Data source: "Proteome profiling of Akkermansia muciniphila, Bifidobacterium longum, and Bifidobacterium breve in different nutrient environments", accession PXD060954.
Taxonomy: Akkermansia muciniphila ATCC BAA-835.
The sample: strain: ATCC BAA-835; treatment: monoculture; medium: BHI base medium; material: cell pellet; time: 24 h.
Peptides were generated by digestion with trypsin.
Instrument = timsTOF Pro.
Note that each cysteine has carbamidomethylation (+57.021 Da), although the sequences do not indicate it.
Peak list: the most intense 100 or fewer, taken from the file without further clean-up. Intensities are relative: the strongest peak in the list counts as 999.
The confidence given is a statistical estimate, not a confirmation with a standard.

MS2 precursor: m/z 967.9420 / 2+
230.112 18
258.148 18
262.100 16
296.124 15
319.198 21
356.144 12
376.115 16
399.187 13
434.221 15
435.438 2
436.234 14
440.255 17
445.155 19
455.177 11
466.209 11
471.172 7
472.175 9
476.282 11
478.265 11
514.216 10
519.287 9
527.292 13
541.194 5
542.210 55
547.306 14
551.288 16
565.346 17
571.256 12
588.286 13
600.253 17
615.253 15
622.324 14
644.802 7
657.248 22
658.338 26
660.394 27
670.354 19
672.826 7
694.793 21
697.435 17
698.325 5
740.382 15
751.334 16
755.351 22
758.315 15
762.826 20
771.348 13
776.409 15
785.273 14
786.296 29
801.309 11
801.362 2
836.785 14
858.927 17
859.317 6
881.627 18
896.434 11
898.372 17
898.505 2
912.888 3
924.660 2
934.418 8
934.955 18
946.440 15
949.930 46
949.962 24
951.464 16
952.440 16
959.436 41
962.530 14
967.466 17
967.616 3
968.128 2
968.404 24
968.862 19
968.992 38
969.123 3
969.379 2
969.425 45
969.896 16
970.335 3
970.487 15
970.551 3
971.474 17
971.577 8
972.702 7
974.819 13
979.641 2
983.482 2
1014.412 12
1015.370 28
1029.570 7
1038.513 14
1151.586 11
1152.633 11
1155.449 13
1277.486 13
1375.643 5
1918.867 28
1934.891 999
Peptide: PEEDADQLDFDILDATK [90%]
Theoretical neutral mass: 1933.8793 Da
Error: -5.1 ppm
Bonds covered: 9 of 16
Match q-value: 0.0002
Organism: Akkermansia muciniphila
Measured neutral mass: 1933.869 Da
Cleavage: one end was not made by the enzyme
Explained peaks: y(3) (319.198); b(3) (356.144); y(4) (434.221); b(4) (471.172); a(5) (514.216); b(5) (542.210); y(5) (547.306); b(6) (657.248); y(6) (660.394); b(8) (898.372); prec-NH3++ (959.436); prec (1934.891)